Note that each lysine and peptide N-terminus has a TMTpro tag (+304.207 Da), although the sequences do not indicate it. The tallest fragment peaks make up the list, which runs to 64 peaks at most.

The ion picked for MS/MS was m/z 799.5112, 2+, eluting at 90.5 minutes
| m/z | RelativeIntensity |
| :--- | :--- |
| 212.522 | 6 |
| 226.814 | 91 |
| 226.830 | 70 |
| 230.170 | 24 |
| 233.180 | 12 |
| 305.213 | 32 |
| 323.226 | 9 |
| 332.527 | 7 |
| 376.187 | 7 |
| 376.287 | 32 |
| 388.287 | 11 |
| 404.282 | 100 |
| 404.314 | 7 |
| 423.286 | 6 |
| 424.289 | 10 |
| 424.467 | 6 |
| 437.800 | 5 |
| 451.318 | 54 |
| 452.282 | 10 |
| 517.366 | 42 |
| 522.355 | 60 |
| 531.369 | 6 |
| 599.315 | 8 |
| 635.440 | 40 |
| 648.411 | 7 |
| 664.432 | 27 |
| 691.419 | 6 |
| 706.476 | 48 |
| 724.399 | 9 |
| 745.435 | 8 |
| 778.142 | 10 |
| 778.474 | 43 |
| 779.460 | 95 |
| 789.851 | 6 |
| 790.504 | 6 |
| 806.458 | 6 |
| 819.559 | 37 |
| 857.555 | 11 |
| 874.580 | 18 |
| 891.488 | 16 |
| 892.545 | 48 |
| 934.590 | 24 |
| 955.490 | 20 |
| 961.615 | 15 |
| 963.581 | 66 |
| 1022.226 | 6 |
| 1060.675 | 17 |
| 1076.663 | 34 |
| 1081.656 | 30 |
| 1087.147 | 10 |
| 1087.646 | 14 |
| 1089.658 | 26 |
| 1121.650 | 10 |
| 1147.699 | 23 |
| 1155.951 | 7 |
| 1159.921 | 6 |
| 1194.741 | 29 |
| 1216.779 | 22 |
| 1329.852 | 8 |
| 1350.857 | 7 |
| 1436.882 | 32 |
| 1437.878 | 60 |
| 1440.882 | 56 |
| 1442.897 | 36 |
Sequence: VLFDLALAK
Estimated probability: 99%
Precursor mass error: -1.4 ppm | Matched intensity: 52% | Cleavages seen: 8 of 8 | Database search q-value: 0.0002 | Protein: Putative phosphoglycerol transferase (Bd1676, Q6MMF7) | Taxon: Bdellovibrio bacteriovorus | Order not shown by the fragments: none
Fragment ions: 305.213 whole tag, 376.187 int. LFD, 376.287 a1, 404.282 b1, 451.318 y1, 517.366 b2, 522.355 y2, 635.440 y3, 664.432 b3, 706.476 y4, 779.460 b4, 790.504 precursor-H2O++, 819.559 y5, 892.545 b5, 934.590 y6, 963.581 b6, 1076.663 b7, 1081.656 y7, 1147.699 b8, 1194.741 y8

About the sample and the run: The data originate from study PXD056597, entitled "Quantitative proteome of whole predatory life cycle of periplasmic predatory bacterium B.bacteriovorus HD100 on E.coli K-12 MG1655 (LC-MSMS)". Species: Bdellovibrio bacteriovorus HD100. Experimental condition: strain: HD100 and K-12 MG1655; material: cell pellet; genotype: wild type; medium: Ca/HEPES buffer. The sample was digested using trypsin. MS/MS acquired on Orbitrap Fusion Lumos.